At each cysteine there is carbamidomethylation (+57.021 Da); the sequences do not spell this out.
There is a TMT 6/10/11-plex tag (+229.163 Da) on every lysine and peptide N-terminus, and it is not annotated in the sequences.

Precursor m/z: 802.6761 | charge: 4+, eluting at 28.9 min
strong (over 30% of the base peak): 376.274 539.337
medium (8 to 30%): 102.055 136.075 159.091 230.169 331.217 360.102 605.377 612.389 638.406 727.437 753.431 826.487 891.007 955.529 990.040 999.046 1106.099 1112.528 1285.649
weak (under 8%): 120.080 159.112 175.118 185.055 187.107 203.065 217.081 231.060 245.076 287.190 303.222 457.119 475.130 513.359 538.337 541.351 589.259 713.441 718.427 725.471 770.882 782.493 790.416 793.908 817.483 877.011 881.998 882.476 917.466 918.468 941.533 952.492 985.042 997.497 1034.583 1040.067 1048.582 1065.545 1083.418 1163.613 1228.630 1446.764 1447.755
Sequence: TPIAIGTGIRPFPTEESVDDEDVYK 99%
Modifications: only the fixed ones; Elemental formula: C138[13C]8H229N31[15N]2O47; Calculated monoisotopic mass: 3206.6753 Da; Error: +0.0 ppm; Share of listed intensity explained: 85%; Cleavages seen: 18 of 24; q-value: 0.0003; Taxon: Gallus gallus; Order not shown by the fragments: P2-I3, T7-R10, P11-F12, P13-T14
Assignments:
imm. E: 102.055
imm. F: 120.080
imm. Y: 136.075
internal-SV-CO: 159.112
internal-SV: 187.107
internal-DD-CO: 203.065
internal-ES: 217.081
intact tag: 230.169
internal-DD: 231.060
internal-DE: 245.076
a1: 303.222
b1: 331.217
internal-DDE: 360.102
y1: 376.274
internal-DDED: 475.130
a3: 513.359
y2: 539.337
b3: 541.351
b10^2: 605.377
b4: 612.389
y3: 638.406
b12-H2O^2: 718.427
b5: 725.471
b12^2: 727.437
y4: 753.431
b6: 782.493
b14-H2O^2: 817.483
b14^2: 826.487
b15-H2O^2: 881.998
y5: 882.476
b15^2: 891.007
b16^2: 955.529
b17-H2O^2: 990.040
y6: 997.497
b17^2: 999.046
b18-NH3^2: 1040.067
b18^2: 1048.582
b19^2: 1106.099
y7: 1112.528
b20^2: 1163.613
b22^2: 1285.649

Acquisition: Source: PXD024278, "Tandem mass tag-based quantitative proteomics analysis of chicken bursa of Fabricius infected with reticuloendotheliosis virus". Sample species: Gallus gallus. Sample details: strain: specific-pathogen-free chicken; material: bursa of Fabricius; fraction: 8. Protein cleavage by trypsin. The spectra come from Q Exactive Plus, and fragmentation was by HCD.